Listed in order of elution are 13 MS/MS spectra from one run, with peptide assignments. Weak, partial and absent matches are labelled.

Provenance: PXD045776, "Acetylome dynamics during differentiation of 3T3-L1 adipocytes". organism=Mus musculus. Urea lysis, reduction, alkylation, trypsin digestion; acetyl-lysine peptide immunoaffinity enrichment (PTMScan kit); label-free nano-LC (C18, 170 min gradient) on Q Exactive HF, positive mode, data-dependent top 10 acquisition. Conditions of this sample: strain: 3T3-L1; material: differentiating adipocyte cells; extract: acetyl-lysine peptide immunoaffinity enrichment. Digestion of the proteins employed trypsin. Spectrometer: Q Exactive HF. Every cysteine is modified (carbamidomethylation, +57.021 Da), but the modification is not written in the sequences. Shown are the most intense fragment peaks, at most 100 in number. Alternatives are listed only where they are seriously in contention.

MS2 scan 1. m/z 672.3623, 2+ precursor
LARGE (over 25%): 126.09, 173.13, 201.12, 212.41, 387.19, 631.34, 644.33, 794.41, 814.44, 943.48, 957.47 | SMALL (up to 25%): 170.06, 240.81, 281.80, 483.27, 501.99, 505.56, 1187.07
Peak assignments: y6 (644.33), y7 (814.44), y8 (943.48), b2 (201.12), a2 (173.13), int EK(+42.01)S (387.19), Imm-K(ac)-NH3 (126.09)
Likeliest peptide: LSSLEK(+42.01)SSPTPR (fairly confident, 90%)
Modified residues: acetylation on K6; Calculated mass: 1342.7092 Da; Taxon: Mus musculus

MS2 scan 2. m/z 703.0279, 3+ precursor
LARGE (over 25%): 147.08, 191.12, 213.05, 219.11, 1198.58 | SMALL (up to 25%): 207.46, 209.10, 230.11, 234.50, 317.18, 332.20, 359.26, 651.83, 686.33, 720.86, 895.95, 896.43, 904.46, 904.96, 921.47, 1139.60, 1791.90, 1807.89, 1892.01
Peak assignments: y1 (147.08), y2 (317.18), y10 (1139.60), b2 (219.11), b3 (332.20), b17++ (895.95), a2 (191.12)
Likeliest peptide: AFLSSPEHVNRPINGNGK(+42.01)Q (fairly confident, 90%)
Modified residues: acetylation on K18; Calculated mass: 2106.0607 Da

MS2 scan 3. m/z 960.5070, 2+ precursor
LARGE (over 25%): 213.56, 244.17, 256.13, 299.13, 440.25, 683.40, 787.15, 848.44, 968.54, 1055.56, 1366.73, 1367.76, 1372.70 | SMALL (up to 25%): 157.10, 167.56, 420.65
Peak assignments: y2 (244.17), y6 (683.40), y9 (968.54), y10 (1055.56), y13 (1366.73), b3 (256.13), a2 (157.10), int PSN (299.13)
Likeliest peptide: SPAPSNPTLSPSTPAK(+42.01)TPK (fairly confident, 90%)
Modified residues: acetylation on K16; Calculated mass: 1919.0000 Da; Taxon: Mus musculus

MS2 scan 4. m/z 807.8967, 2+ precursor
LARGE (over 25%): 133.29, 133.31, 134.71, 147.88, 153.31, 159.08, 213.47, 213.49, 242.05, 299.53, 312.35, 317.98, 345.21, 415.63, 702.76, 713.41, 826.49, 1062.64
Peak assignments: y3 (345.21), y6 (713.41), y7 (826.49), b2 (159.08)
Likeliest peptide: SAEDEAADLPTK(+42.01)PTK (fairly confident, 90%)
Modified residues: acetylation on K12; Calculated mass: 1613.7784 Da; Taxon: Mus musculus

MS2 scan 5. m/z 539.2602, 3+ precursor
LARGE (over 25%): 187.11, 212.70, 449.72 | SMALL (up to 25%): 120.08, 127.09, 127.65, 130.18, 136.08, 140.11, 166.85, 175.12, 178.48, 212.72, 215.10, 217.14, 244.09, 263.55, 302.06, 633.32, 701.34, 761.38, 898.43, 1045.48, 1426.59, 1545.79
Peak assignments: y1 (175.12), y4 (633.32), y5 (761.38), y6 (898.43), y6++ (449.72), y11++ (701.34), b2 (215.10), a2 (187.11), int AGD (244.09), Imm-F (120.08)
Likeliest peptide: DVAGDIFHQQCK(+42.01)R (confident, 99%)
Modified residues: acetylation on K12; Calculated mass: 1614.7573 Da; Taxon: Mus musculus

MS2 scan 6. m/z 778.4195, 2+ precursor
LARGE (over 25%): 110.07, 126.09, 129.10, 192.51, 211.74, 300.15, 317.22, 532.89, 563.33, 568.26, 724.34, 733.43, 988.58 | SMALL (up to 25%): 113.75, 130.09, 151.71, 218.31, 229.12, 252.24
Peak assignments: y2 (317.22), y6 (733.43), y9 (988.58), y10++ (563.33), b2 (229.12), b3 (300.15), b5 (568.26), b7 (724.34), y1-H2O (129.10), y1-NH3 (130.09), Imm-H (110.07), Imm-K(ac)-NH3 (126.09)
Likeliest peptide: IDAMHGVVGPYVK(+42.01)K (confident, 98%)
Modified residues: acetylation on K13; Calculated mass: 1554.8228 Da; Taxon: Mus musculus

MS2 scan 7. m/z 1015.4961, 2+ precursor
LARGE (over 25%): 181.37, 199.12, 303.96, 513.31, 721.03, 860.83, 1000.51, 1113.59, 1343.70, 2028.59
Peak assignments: y4 (513.31), y8 (1000.51), y9 (1113.59), y11 (1343.70)
Likeliest peptide: DQGDK(+42.01)TMVLEDKDLPQR (fairly confident, 85%)
Modified residues: acetylation on K5; Calculated mass: 2028.9786 Da; Taxon: Mus musculus

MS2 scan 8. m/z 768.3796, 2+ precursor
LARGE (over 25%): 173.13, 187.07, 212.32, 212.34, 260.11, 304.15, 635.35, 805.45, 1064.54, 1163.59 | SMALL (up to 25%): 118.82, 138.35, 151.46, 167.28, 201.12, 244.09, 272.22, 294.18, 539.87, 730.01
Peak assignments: y2 (294.18), y6 (635.35), y7 (805.45), y9 (1064.54), b2 (187.07), b3 (244.09)
Likeliest peptide: GEGEVCVK(+42.01)GANVFK (fairly confident, 90%)
Modified residues: acetylation on K8; Calculated mass: 1534.7450 Da; Taxon: Mus musculus

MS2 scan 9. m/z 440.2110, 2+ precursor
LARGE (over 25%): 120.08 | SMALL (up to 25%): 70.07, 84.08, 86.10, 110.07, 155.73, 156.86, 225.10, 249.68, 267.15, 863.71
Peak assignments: b2 (225.10), Imm-H (110.07), Imm-F (120.08)
Likeliest peptide: SHVSFM(+15.99)R (tentative, 60%)

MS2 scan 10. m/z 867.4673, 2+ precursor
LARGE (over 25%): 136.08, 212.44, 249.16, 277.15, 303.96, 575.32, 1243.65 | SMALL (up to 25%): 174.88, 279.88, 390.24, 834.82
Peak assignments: y5 (575.32), y10 (1243.65), b2 (277.15), b3 (390.24), a2 (249.16), Imm-Y (136.08)
Likeliest peptide: YLLTPCLQK(+42.01)SVQNK (fairly confident, 90%)
Modified residues: acetylation on K9; Calculated mass: 1732.9182 Da; Taxon: Mus musculus

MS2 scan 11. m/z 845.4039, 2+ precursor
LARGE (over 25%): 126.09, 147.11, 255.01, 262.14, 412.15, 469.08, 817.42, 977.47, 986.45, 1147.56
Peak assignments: y1 (147.11), y2 (262.14), y7 (817.42), y8 (977.47), y9 (1147.56), b8 (986.45), b4-H2O (412.15), Imm-K(ac)-NH3 (126.09)
Likeliest peptide: EENGLK(+42.01)CIEEAIDK (fairly confident, 90%)
Modified residues: acetylation on K6; Calculated mass: 1688.7927 Da

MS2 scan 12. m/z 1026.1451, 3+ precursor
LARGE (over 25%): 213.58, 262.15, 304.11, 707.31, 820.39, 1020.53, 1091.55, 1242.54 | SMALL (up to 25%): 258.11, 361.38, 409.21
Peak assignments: y2 (262.15), y5 (707.31), y6 (820.39), y8 (1020.53), y9 (1091.55), b11 (1242.54)
Likeliest peptide: GIMTGHEECVQMLLEQEASILCK(+42.01)DSR (tentative, 60%)

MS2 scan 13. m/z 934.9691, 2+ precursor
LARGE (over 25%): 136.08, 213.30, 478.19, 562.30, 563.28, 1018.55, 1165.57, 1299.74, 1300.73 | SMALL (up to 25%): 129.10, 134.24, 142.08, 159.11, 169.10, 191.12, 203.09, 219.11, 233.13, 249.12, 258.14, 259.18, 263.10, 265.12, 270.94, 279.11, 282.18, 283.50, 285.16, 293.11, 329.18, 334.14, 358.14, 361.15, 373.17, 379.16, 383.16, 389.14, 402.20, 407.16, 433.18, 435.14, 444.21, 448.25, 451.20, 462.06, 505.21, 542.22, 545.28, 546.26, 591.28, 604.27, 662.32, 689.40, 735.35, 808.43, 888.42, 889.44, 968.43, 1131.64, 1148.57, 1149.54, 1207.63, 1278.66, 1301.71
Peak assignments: y3 (448.25), y4 (562.30), y6 (808.43), y9 (1165.57), y10 (1278.66), b2 (219.11), b3 (334.14), b5 (478.19), b6 (591.28), y1-H2O (129.10), y4-NH3 (545.28), a2 (191.12), a6 (563.28), int SGI (258.14), int PME (358.14), int DSGI (373.17), int FDSG (407.16), int PMEF (505.21), int PMEFV (604.27)
Likeliest peptide: AFDSGIIPMEFVNK(+42.01)MK (fairly confident, 90%); AFDSGIIPMEFVNKMK(+42.01) (doubtful, 10%)
Modified residues: acetylation on K14; Calculated mass: 1867.9212 Da; Taxon: Mus musculus